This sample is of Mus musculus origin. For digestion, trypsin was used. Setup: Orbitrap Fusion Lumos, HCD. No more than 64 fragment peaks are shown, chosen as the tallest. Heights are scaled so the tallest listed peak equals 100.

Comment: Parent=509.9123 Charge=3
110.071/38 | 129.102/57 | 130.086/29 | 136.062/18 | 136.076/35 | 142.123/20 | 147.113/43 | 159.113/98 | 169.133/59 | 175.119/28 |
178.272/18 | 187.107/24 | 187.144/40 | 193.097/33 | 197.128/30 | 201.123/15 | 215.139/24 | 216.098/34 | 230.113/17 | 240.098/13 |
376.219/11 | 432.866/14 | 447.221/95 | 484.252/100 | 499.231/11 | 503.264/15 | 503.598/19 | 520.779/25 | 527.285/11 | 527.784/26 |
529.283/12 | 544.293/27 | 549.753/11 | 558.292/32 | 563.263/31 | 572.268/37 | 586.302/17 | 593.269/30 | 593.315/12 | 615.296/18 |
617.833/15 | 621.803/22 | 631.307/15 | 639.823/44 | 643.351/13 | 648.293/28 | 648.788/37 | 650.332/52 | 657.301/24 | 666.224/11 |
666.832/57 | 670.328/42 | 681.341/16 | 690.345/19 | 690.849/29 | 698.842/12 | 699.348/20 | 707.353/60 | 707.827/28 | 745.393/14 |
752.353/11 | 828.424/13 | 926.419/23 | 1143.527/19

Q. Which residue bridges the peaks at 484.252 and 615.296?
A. A residue mass of 131.040, that of methionine (M), matches the observed gap of 131.044.

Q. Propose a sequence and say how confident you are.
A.
  ITQSTASSHMPPDR: 99%

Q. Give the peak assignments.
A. 175.119 is y1 +R, 484.252 is y4 +PPD, 615.296 is y5 +M, 752.353 is y6 +H, 926.419 is y8 +SS, 499.231 is y9(2+) +A, 549.753 is y10(2+) +T, 593.269 is y11(2+) +S, 657.301 is y12(2+) +Q, 707.827 is y13(2+) +T, 215.139 is b2 +IT, 648.293 is y12-H2O(2+), 648.788 is y12-NH3(2+), 197.128 is b2-H2O, 187.144 is a2, 110.071 is immonium H